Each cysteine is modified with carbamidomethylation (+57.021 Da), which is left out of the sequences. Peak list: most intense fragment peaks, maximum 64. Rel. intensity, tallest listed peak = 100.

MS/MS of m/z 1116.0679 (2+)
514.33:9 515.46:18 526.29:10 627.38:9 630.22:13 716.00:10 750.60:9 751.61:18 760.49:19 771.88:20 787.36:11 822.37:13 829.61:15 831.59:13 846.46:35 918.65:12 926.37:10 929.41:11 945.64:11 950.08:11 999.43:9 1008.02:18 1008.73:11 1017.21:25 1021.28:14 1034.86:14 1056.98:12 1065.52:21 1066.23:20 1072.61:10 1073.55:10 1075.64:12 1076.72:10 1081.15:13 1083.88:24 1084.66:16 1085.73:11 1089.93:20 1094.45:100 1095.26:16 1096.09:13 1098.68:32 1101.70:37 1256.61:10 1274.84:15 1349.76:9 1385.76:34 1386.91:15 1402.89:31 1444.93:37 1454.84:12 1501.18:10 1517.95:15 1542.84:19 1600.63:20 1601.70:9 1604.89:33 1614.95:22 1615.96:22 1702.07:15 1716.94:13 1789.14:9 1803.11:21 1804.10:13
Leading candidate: TPPFAISDQAEEVSEDVRLK
ID confidence: 0.99
Modified residues: none
Monoisotopic mass: 2230.1117 Da
Precursor mass error: +4.3 ppm
Explained intensity: 27%
Cleavages seen: 10 of 19
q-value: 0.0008
Taxon: Bacillus subtilis
Precursor neutral mass: 2230.121 Da
Fragment assignments: 514.33 is b5 | 515.46 is y4 | 627.38 is b6 | 829.61 is b8 or y7-NH3 | 846.46 is y7 | 945.64 is y8 | 1017.21 is y18²⁺ | 1065.52 is y19²⁺ | 1274.84 is y11 | 1385.76 is b13 | 1386.91 is b13 M+1 | 1402.89 is y12 | 1454.84 is b14-H2O | 1517.95 is y13 | 1604.89 is y14 | 1716.94 is b16

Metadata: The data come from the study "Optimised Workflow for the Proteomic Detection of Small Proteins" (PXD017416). The sample derives from Bacillus subtilis subsp. subtilis str. 168. Sample details: strain: 168 trp+; material: cells; extract: Lys-C digest; method: LTQ Orbitrap Elite, CID. The technique used to fragment the peptides was CID. Fragment tolerance: 0.5 m/z.